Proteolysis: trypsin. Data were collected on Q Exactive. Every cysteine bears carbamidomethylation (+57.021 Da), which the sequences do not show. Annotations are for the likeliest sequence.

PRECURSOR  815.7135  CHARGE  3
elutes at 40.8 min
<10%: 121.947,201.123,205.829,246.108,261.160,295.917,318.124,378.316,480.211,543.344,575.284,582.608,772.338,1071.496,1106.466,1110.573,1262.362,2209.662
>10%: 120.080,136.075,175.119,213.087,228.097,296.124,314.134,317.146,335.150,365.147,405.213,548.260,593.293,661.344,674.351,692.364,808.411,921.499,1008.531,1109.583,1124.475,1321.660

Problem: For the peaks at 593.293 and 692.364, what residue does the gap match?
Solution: A residue mass of 99.068, that of valine (V), matches the observed gap of 99.071.

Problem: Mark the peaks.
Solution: 175.119 = y1 +R | 335.150 = y2 +C | 548.260 = y4 +NV | 661.344 = y5 +I | 808.411 = y6 +F | 921.499 = y7 +L | 1008.531 = y8 +S | 1109.583 = y9 +T | 1321.660 = y11 +PD | 246.108 = b3 +TSG | 317.146 = b4 +A | 480.211 = b5 +Y | 593.293 = b6 +L | 692.364 = b7 +V | 1124.475 = b11 | 318.124 = y2-NH3 | 228.097 = b3-H2O | 575.284 = b6-H2O | 674.351 = b7-H2O | 1106.466 = b11-H2O | 201.123 = SL internal | 213.087 = DP internal | 261.160 = LF internal | 296.124 = PDT-H2O internal | 314.134 = PDT internal | 405.213 = GAYL internal | 120.080 = immonium F | 136.075 = immonium Y

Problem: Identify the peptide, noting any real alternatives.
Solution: TSGAYLVDDSDPDTSLFINVCR
Reliability: 99%